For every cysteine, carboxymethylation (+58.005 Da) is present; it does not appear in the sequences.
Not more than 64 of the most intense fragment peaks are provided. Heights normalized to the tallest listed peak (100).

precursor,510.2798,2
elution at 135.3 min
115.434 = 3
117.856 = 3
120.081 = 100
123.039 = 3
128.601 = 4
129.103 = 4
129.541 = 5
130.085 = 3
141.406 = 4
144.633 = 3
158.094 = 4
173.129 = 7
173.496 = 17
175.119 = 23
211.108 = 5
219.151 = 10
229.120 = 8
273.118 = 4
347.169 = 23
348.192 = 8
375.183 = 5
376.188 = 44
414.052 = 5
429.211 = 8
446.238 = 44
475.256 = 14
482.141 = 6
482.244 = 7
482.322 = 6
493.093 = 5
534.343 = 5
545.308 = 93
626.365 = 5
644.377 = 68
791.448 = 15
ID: [+27.9949]-SLFVVVGDR, probable
Monoisotopic mass: 1018.5447 Da
Mass error: +0.3 ppm
Measured neutral mass: 1018.545 Da
Residues the ladder does not order: S1-L2, G7-D8
Peaks accounted for: immonium F at 120.081 | y1-NH3+ at 158.094 | y1+ at 175.119 | b2-H2O+ at 211.108 | b2+ at 229.120 | y2-NH3+ at 273.118 | y3+ at 347.169 | a3+ at 348.192 | b3+ at 376.188 | y4-NH3+ at 429.211 | y4+ at 446.238 | b4+ at 475.256 | y5+ at 545.308 | y6-H2O+ at 626.365 | y6+ at 644.377 | y7+ at 791.448

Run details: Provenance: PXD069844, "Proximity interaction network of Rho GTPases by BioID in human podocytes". Sample organism: Homo sapiens. Sample details: material: immortalized podocytes, streptavidin pulldown; treatment: BioID bait Cdc42; genotype: wild type. Cleavage enzyme: trypsin. MS/MS acquired on Orbitrap Fusion.